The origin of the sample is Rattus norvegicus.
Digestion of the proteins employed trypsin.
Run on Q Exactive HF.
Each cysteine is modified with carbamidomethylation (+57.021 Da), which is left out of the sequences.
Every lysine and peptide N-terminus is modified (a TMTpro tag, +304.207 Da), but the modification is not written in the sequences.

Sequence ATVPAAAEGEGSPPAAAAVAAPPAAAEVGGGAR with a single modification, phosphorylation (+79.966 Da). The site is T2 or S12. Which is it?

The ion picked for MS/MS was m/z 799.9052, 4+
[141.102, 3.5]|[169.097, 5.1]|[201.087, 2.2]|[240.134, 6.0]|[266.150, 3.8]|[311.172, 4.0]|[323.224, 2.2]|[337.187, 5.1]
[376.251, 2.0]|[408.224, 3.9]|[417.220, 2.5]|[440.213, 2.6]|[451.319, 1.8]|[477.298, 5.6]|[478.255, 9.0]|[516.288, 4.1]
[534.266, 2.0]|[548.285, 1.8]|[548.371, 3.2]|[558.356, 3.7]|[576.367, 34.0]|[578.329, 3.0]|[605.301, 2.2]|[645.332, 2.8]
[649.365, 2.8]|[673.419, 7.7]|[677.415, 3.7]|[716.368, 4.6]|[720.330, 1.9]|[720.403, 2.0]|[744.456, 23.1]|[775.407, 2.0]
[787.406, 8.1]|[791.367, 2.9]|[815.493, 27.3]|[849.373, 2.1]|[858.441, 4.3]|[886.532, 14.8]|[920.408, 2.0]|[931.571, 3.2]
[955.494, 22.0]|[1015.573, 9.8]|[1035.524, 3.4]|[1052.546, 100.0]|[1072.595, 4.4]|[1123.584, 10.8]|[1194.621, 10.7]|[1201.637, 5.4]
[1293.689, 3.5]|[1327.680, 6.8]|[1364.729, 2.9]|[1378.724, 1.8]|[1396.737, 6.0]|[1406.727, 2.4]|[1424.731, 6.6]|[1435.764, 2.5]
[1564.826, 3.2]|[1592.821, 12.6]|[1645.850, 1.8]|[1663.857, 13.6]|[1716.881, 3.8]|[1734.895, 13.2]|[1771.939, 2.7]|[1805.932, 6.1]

Checked against b3 at 576.367, b5 at 744.456 and b6 at 815.493: S12 fits, no fit for T2. Modification site S12, peptide ATVPAAAEGEGS(ph)PPAAAAVAAPPAAAEVGGGAR.

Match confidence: 0.99
Labelled peaks:
* 141.102 = int. PA-CO
* 169.097 = int. PA
* 201.087 = int. AE
* 240.134 = int. PAA
* 266.150 = int. PPA
* 311.172 = int. PAAA
* 337.187 = int. PPAA
* 376.251 = b1
* 408.224 = int. PPAAA
* 417.220 = y5
* 440.213 = int. PAAAE
* 477.298 = b2
* 478.255 = y11++
* 516.288 = y6
* 548.371 = a3
* 558.356 = b3-H2O
* 576.367 = b3
* 645.332 = y7
* 673.419 = b4
* 716.368 = y8
* 744.456 = b5
* 775.407 = prec-H3PO4++++
* 787.406 = y9
* 815.493 = b6
* 858.441 = y10
* 886.532 = b7
* 955.494 = y11
* 1015.573 = b8
* 1035.524 = y12-NH3
* 1052.546 = y12
* 1072.595 = b9
* 1123.584 = y13
* 1194.621 = y14
* 1201.637 = b10
* 1293.689 = y15
* 1327.680 = b12-H3PO4
* 1364.729 = y16
* 1424.731 = b13-H3PO4
* 1435.764 = y17
* 1592.821 = b15-H3PO4
* 1663.857 = b16-H3PO4
* 1734.895 = b17-H3PO4
* 1771.939 = y21
* 1805.932 = b18-H3PO4